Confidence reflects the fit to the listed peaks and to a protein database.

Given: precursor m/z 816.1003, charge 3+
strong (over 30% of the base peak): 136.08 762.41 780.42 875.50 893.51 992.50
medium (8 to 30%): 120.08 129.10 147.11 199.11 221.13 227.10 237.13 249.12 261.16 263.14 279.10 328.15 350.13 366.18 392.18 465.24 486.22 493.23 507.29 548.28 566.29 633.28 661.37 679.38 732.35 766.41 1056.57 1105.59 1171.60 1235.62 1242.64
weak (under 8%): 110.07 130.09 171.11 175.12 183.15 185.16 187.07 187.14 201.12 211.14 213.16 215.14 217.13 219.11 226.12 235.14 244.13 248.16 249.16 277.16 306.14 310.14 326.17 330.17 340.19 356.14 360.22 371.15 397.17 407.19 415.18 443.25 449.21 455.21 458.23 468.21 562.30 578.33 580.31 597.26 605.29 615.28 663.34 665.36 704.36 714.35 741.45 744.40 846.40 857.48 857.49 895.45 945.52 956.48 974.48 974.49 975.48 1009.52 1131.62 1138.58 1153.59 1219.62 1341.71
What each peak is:
immonium H: 110.07
immonium F: 120.08
y(1)-H2O: 129.10
y(1)-NH3: 130.09
immonium Y: 136.08
y(1): 147.11
internal AV: 171.11
internal IP-CO: 183.15
internal VI-CO: 185.16
internal DA: 187.07
internal TI-CO: 187.14
internal PE-CO: 199.11
internal VT: 201.12
internal IP: 211.14
internal VI: 213.16
internal TI: 215.14
internal AF: 219.11
internal PE: 227.10
b(2): 237.13
y(2)-NH3: 244.13
internal LY-CO: 249.16
y(2): 261.16
internal LY: 277.16
internal YD: 279.10
internal SAF: 306.14
internal PET-H2O: 310.14
internal PET: 328.15
internal EVT: 330.17
internal IPE: 340.19
internal YDA: 350.13
y(3): 360.22
b(3): 366.18
internal LYD: 392.18
internal TSAF: 407.19
internal PETS: 415.18
internal EVTI: 443.25
b(4): 465.24
internal PETSA: 486.22
internal TLYD: 493.23
y(4): 507.29
b(5)-H2O: 548.28
b(5): 566.29
y(5): 578.33
internal PETSAF: 633.28
b(6)-H2O: 661.37
y(6): 665.36
b(6): 679.38
b(7)-H2O: 762.41
y(7): 766.41
b(7): 780.42
b(8)-H2O: 875.50
b(8): 893.51
y(8): 895.45
y(9)-H2O: 974.49
y(9)-NH3: 975.48
y(9): 992.50
b(9): 1056.57
y(10): 1105.59
b(10)-H2O: 1153.59
b(10): 1171.60
b(11): 1242.64
b(12): 1341.71
Best hit: VHEVTITLYDAVIPETSAFVNK
Estimated confidence: confident, 99%
PTMs: none
Molecular formula: C112H176N26O35
Calculated mass: 2445.2791 Da
Error: -0.0 ppm
Matched intensity: 81%
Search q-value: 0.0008
Protein: SFRICE_021755 (LOC118269919, A0A2H1WE07)
Residues: 52-73
Protein's organism: Spodoptera frugiperda
Neutral mass: 2445.279 Da

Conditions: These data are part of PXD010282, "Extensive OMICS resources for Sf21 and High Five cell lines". The study's record names Spodoptera frugiperda and Trichoplusia ni. The sample: strain: Sf21; material: cells; extract: tryptic peptides, high pH reversed-phase prefractionated; method: MaxQuant Andromeda peak list, HCD FTMS. Enzymatic digestion was performed using trypsin. Note that fragments of known charge are reported as if singly charged.